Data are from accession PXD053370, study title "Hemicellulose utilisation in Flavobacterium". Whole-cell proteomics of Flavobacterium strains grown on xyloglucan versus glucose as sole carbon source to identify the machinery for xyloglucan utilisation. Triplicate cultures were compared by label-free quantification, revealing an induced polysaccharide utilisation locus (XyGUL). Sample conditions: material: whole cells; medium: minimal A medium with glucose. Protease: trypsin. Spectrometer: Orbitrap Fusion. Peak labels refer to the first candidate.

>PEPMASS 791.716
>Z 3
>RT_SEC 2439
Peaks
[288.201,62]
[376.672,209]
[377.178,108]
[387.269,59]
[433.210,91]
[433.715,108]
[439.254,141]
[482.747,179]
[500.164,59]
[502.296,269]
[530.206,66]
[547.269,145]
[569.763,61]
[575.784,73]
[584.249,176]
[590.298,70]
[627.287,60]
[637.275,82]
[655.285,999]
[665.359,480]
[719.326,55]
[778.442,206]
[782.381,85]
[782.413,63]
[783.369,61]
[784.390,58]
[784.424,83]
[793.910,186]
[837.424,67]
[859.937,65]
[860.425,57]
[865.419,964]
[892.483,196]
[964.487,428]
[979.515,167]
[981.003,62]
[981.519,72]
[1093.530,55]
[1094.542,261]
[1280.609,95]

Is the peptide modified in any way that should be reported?
None to report.

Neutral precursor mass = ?
First m/z − 1.00728, then × 3: 2372.126 Da.

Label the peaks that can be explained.
ion	m/z
b6	655.285
b8	865.419
y5	665.359
b9	964.487
y4	502.296
y9	1094.542
b7²⁺	376.672
y6	778.442
y7	892.483
b9²⁺	482.747
b5	584.249
y8	979.515
b10²⁺	547.269
internal PLVE	439.254
y11	1280.609
b8²⁺	433.210
b6-H2O	637.275
b11²⁺	575.784
a8	837.424
y15²⁺	859.937
y2	288.201
a6	627.287
y3	387.269
b10	1093.530

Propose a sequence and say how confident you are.
1. HLSMDAPLVEGEDSNLYDVLR, probability 99%